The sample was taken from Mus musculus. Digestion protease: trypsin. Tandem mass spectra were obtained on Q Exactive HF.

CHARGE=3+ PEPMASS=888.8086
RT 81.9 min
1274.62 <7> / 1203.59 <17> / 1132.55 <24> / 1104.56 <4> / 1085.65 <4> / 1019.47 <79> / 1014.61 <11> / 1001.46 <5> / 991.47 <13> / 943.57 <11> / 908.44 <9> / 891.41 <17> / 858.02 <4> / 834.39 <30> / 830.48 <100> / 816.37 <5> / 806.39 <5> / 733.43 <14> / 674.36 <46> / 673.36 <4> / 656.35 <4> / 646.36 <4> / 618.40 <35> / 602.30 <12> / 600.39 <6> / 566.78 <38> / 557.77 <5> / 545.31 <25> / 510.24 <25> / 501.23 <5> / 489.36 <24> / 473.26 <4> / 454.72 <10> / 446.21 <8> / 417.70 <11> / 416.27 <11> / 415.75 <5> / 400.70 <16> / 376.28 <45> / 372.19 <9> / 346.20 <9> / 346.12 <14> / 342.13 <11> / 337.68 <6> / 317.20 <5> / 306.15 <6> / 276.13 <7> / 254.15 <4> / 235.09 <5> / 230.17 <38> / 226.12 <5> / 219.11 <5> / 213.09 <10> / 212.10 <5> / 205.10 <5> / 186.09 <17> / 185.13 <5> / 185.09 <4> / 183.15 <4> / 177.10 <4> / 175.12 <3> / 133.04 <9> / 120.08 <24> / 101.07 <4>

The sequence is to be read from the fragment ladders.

The precursor ion (m/z 888.8086, charge 3+) has a neutral mass of 2663.404 Da.

From the C-terminus, the y series, with water plus one proton (19.018) as its origin:
y1 376.28: +357.26 = K(+229.16)
y2 489.36: +113.08 = L/I
y3 618.40: +129.04 = E
y4 733.43: +115.03 = D
y5 830.48: +97.05 = P
y6 943.57: +113.09 = L/I
y7 1014.61: +71.04 = A
y8 1085.65: +71.04 = A
Step from the last y ion to MH+: 1578.76 = residues not identified by this step

b-ion ladder, read starting at the N-terminus, from a single proton (1.007):
b1 317.20: +316.19 = S with the terminal +229.16
b2 416.27: +99.07 = V
b3 545.31: +129.04 = E
b4 674.36: +129.05 = E
b5 834.39: +160.03 = C(+57.02)
b6 891.41: +57.02 = G
b7 1019.47: +128.06 = Q
b8 1132.55: +113.08 = L/I
b9 1203.59: +71.04 = A
b10 1274.62: +71.03 = A

Between the cleavages of b 1274.62 and y 1085.65, by the precursor mass: 305.15 = residues not identified by this step

These singly charged ions give only part of the sequence: [TMT6plex]-SVEEC[Carbamidomethyl]GQLAA<gap 305.15>AALPDELK[TMT6plex]. Leu and Ile weigh the same, so both are written L.

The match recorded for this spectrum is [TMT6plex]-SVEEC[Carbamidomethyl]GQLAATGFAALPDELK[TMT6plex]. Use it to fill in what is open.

305.15: TGF, 305.138 by calculation
Total: 2663.388 Da calculated, 2663.404 Da from the precursor.

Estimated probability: 99%
Peak assignments: imm Q 101.07, imm F 120.08, imm C(cam) 133.04, internal GF-28 177.10, internal PD-28 185.09, internal LA 185.13, internal GQ 186.09, internal GF 205.10, internal PD 213.09, internal FA 219.11, whole tag 230.17, internal GFA 276.13, internal TGF 306.15, b1 317.20, internal PDE 342.13, internal C[Carbamidomethyl]GQ 346.12, y1 376.28, y5^2+ 415.75, b2 416.27, y2 489.36, b3 545.31, y3-18 600.39, y3 618.40, a4 646.36, b4-18 656.35, b4 674.36, y4 733.43, a5 806.39, b5-18 816.37, y5 830.48, b5 834.39, b6 891.41, y6 943.57, a7 991.47, b7-18 1001.46, y7 1014.61, b7 1019.47, y8 1085.65, a8 1104.56, b8 1132.55, b9 1203.59, b10 1274.62